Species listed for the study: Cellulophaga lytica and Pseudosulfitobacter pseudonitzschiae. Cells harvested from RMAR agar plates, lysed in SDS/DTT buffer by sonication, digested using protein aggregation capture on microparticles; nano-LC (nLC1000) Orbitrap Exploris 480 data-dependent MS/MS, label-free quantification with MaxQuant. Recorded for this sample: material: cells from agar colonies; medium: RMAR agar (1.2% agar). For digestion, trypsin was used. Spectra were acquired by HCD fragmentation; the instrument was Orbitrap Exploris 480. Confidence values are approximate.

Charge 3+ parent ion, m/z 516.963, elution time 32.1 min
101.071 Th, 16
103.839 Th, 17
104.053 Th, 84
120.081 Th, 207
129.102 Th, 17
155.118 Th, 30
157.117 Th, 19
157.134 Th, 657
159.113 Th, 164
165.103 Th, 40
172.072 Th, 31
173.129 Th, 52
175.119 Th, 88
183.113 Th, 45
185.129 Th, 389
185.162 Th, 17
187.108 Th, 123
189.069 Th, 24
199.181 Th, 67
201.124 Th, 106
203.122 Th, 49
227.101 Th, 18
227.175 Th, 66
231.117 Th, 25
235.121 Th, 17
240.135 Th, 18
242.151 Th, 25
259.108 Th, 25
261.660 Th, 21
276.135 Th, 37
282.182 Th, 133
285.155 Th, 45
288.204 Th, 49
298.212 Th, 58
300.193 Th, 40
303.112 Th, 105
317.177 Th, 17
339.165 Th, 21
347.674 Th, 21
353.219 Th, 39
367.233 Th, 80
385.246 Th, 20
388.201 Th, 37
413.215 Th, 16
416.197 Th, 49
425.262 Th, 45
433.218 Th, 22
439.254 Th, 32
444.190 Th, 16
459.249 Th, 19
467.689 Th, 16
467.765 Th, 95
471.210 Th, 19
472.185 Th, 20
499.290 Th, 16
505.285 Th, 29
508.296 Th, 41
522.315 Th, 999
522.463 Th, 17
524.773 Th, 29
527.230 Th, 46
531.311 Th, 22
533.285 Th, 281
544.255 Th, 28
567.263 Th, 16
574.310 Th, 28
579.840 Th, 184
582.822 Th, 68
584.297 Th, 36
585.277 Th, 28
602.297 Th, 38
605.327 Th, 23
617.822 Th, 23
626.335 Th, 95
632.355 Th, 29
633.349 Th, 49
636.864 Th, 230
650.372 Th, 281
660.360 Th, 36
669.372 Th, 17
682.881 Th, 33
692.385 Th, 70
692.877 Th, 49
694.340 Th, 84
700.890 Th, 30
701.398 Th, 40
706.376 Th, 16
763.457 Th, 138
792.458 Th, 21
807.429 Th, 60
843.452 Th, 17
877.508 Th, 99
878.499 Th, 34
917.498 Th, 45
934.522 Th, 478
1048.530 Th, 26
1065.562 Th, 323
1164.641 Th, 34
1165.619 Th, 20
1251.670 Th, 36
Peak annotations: imm Q = 101.071; imm M = 104.053; a2 = 157.134; int(SV-28) = 159.113; int(GN) = 172.072; int(IS-28) = 173.129; y1 = 175.119; int(IS-18) = 183.113; b2 = 185.129; int(SV) = 187.108; int(MG) = 189.069; int(II-28) = 199.181; int(IS) = 201.124; int(VM-28) = 203.122; int(II) = 227.175; int(VM) = 231.117; int(PH) = 235.121; int(LQ) = 242.151; y4^2+ = 261.660; int(ISV-18) = 282.182; int(GNL) = 285.155; y2 = 288.204; b3 = 298.212; int(ISV) = 300.193; int(MGN) = 303.112; y5-17^2+ = 317.177; b4-18 = 367.233; b4 = 385.246; int(GNLQ) = 413.215; int(MGNL) = 416.197; y3 = 425.262; y7^2+ = 439.254; y8-17^2+ = 459.249; y8^2+ = 467.765; y4-17 = 505.285; y4 = 522.315; y9-17^2+ = 524.773; y9^2+ = 533.285; y10-17^2+ = 574.310; y10^2+ = 582.822; y11-17^2+ = 617.822; y11^2+ = 626.335; y5-17 = 633.349; y5 = 650.372; y12^2+ = 682.881; y6 = 763.457; y7 = 877.508; y8-17 = 917.498; y8 = 934.522; y9-17 = 1048.530; y9 = 1065.562; y10 = 1164.641; y11 = 1251.670
ID: AIISVMGNLQPHLR
Probability: 0.99
Close rivals: nothing close
Formula: C68H117N21O18S | Matched intensity: 76% | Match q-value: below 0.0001 | From protein: Methionyl-tRNA formyltransferase (Celly_3175, F0REH7) | Species: Cellulophaga lytica